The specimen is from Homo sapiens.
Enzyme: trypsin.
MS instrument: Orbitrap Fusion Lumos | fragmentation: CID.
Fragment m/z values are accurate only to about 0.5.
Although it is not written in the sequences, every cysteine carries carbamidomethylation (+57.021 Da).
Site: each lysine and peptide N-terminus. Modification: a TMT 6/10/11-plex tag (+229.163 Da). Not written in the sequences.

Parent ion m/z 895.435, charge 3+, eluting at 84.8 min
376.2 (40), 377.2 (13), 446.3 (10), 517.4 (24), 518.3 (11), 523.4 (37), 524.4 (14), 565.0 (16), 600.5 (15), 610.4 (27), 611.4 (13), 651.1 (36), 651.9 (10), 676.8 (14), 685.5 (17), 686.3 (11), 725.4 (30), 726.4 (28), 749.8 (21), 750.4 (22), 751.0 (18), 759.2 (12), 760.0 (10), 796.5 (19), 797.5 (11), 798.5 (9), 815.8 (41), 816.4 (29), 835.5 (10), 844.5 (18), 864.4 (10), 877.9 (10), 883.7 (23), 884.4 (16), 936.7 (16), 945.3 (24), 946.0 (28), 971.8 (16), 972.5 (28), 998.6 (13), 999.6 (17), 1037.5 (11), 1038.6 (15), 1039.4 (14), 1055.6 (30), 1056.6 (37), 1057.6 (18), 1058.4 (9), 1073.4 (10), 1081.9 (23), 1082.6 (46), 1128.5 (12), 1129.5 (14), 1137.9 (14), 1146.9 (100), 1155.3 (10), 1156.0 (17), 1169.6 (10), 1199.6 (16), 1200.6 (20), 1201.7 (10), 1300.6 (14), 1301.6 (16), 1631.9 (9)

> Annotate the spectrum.
y1: 376.2
y2: 523.4
y3: 610.4
y4: 725.4
y5: 796.5
y7: 998.6
y8: 1055.6
b2: 446.3
b3: 517.4
b9: 1128.5
b10: 1199.6
b11: 1300.6
b11²⁺: 651.1
b13²⁺: 759.2
b14²⁺: 815.8
b17²⁺: 945.3
b21²⁺: 1155.3
y8-H2O: 1037.5
b5 or b12-H2O²⁺: 685.5
y1 M+1: 377.2
b3 M+1: 518.3
y2 M+1: 524.4
y3 M+1: 611.4
y5 M+1: 797.5

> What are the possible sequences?
* SEAPAENEAATSELGDSADSFK	firm, 99%

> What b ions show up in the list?
b2, b3, b9, b10, b11, b13, b14, b17 and b21.

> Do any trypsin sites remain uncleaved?
None were missed.